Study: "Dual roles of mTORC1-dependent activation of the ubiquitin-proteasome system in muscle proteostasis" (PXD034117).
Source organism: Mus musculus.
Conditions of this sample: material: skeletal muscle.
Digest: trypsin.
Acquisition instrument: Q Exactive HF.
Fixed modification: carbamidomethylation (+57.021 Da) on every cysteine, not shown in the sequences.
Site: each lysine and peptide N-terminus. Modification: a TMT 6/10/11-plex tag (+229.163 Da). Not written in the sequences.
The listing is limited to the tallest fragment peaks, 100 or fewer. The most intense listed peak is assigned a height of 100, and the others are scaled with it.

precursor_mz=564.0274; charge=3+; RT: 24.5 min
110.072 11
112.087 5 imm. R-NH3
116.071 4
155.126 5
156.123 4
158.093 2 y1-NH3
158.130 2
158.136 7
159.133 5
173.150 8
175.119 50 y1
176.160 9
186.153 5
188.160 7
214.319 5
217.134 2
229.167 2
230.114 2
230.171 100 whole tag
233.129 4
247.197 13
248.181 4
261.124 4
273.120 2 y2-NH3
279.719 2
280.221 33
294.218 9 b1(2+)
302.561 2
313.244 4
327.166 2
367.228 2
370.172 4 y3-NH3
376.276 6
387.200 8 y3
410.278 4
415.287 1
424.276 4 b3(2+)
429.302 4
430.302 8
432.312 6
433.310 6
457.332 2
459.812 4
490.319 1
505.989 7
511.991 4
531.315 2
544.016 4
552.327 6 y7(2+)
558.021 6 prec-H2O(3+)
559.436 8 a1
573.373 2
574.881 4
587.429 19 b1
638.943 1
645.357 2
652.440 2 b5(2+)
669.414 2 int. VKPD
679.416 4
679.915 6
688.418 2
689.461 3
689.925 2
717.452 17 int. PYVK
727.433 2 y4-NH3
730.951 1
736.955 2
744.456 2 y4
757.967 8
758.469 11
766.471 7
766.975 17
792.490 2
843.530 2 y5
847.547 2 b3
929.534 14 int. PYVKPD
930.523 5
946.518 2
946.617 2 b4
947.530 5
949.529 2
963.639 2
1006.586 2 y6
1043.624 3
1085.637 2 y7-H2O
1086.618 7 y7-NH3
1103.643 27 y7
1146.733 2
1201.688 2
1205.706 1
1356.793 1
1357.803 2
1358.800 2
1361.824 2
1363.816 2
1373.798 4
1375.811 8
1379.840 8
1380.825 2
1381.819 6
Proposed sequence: KPYVKPDR [0.99]
Modifications: only the fixed ones | Molecular formula: C70[13C]12H135N16[15N]3O18 | Protein's organism: Mus musculus | Observed mass: 1689.060 Da